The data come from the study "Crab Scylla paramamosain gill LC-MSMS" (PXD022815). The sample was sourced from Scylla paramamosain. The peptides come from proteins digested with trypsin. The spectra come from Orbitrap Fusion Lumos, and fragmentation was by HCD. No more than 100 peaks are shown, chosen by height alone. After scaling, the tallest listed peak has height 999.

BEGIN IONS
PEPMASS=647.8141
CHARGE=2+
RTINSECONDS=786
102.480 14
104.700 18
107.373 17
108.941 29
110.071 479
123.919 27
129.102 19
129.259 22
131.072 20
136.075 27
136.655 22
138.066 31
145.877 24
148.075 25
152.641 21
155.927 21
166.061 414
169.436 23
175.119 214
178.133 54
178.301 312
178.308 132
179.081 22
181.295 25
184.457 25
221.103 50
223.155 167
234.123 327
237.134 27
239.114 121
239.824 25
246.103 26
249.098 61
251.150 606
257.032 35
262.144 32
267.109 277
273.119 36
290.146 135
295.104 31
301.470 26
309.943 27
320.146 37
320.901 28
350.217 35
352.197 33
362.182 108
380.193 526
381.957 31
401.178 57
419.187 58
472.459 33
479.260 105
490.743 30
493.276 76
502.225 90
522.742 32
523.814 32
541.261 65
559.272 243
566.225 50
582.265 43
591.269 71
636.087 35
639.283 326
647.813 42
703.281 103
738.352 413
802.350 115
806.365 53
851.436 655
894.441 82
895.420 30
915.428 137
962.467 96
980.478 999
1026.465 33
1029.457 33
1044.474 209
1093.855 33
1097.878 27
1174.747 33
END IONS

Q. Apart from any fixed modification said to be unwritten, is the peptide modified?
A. Yes, specifically oxidation on M7.

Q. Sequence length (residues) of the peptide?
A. The peptide is 10 residues long.

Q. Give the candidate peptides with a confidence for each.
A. IHEIVHM(+15.99)EDR
Match confidence: secure

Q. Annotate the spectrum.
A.
| m/z | ion |
|---|---|
| 980.478 | y8-CH4SO |
| 851.436 | y7-CH4SO |
| 251.150 | b2 |
| 380.193 | b3 |
| 110.071 | imm(H) |
| 738.352 | y6-CH4SO |
| 639.283 | y5-CH4SO |
| 559.272 | y9-CH4SO^2 |
| 175.119 | y1 |
| 1044.474 | y8 |
| 223.155 | a2 |
| 915.428 | y7 |
| 290.146 | y2 |
| 802.350 | y6 |
| 362.182 | b3-H2O |
| 479.260 | HEIV internal |
| 703.281 | y5 |
| 502.225 | y4-CH4SO |
| 493.276 | b4 |
| 591.269 | y9^2 |
| 419.187 | y3 |
| 401.178 | y3-H2O |
| 566.225 | y4 |
| 582.265 | y9-H2O^2 |
| 647.813 | prec^2 |
| 273.119 | y2-NH3 |
| 350.217 | IVH internal |
| 1026.465 | y8-H2O |
| 352.197 | a3 |
| 522.742 | y8^2 |
| 490.743 | y8-CH4SO^2 |

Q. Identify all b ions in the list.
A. b2, b3 and b4.

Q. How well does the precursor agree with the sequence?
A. Theory gives m/z 647.8141; the error is then +0.1 ppm.

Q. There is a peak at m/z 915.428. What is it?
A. m/z 915.428 = y7; the last 7 residues (IVHMEDR), charge 1+.